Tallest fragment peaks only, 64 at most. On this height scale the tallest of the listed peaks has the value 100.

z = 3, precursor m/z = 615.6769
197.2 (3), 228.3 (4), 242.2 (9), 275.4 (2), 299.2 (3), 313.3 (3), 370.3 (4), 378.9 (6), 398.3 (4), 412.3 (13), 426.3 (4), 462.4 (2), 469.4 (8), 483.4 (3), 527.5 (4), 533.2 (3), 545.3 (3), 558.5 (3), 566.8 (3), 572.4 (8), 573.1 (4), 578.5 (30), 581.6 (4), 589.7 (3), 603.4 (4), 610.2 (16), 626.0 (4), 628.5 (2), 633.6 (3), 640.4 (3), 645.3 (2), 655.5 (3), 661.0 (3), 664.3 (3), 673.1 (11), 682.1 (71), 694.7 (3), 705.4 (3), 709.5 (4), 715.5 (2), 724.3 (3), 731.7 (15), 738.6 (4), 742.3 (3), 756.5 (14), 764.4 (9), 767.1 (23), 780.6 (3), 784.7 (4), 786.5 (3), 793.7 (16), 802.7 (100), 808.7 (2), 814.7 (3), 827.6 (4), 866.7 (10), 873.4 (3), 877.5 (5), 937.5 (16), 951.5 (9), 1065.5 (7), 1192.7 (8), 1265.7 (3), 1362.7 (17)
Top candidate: IKAAVPSIKHC[Carbamidomethyl]LDHGAK (confidence 99%)
Modifications: carbamidomethylation on C11
Elemental formula: C81H137N25O22S
Error: -0.1 ppm
Bonds covered: 11 of 16
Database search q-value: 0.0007
Protein: Phosphoglycerate kinase (PGK1, A0A6J0SUG5)
Precursor neutral mass: 1844.009 Da
Order not shown by the fragments: S7-I8, H10-C11, L12-D13, H14-G15, A16-K17
Interpreted peaks:
mz,ion
802.7,y15^2+
682.1,y12^2+
578.5,y16^3+
767.1,y14^2+
1362.7,y12
937.5,y8
793.7,y15-18^2+
731.7,y13^2+
412.3,y4
673.1,y12-18^2+
866.7,y16^2+
242.2,b2
572.4,y16-18^3+ or y16-17^3+
469.4,y8^2+
1065.5,y9
603.4,b11^2+
483.4,b5
1265.7,y11
640.4,y6
313.3,b3
533.2,y9^2+
780.6,b8
814.7,b15^2+

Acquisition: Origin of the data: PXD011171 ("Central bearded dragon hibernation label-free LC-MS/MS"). Organism(s): Pogona vitticeps. Tissue homogenized in RIPA buffer with protease inhibitors, trypsin digestion, nanoLC C18 60 min gradient, Orbitrap Fusion Lumos positive DDA, HCD with ion-trap MS2, label-free quantification, Mascot search. For digestion, trypsin was used. Mass spectrometer: Orbitrap Fusion Lumos. The fragment scans are low resolution (about ±0.5 m/z).